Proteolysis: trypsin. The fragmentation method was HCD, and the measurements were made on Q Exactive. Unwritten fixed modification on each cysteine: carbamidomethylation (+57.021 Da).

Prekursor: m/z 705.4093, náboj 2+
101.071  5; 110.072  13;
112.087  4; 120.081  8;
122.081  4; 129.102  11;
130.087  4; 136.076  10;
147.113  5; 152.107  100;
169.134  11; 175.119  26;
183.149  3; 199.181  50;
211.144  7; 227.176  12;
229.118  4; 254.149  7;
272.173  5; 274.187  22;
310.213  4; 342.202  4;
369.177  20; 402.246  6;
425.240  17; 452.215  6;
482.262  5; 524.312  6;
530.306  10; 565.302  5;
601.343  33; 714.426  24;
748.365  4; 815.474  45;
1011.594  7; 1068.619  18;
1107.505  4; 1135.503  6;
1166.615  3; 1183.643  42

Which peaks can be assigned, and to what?
175.12 [y1+ +R]; 274.19 [y2+ +V]; 402.25 [y3+ +Q]; 530.31 [y4+ +Q]; 601.34 [y5+ +A]; 714.43 [y6+ +I]; 815.47 [y7+ +T]; 1011.59 [y8+ +K[Crotonyl]]; 1068.62 [y9+ +G]; 1183.64 [y10+ +D]; 227.18 [b2+ +II]; 342.20 [b3+ +D]; 1166.62 [y10-NH3+]; 199.18 [a2+]; 229.12 [int(ID)]; 254.15 [int(GK[Crotonyl])]; 369.18 [int(DGK[Crotonyl])]; 482.26 [int(IDGK[Crotonyl])]; 101.07 [Q immonium]; 112.09 [R-NH3 immonium]

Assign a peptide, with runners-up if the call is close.
  IIDGK[Crotonyl]TIAQQVR (very high, 99%)

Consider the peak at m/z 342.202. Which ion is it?
The ion b3+ gives the peak at m/z 342.202; it corresponds to the first 3 residues (IID), charge 1+.

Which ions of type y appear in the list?
y1, y2, y3, y4, y5, y6, y7, y8, y9 and y10.

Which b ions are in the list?
b2 and b3.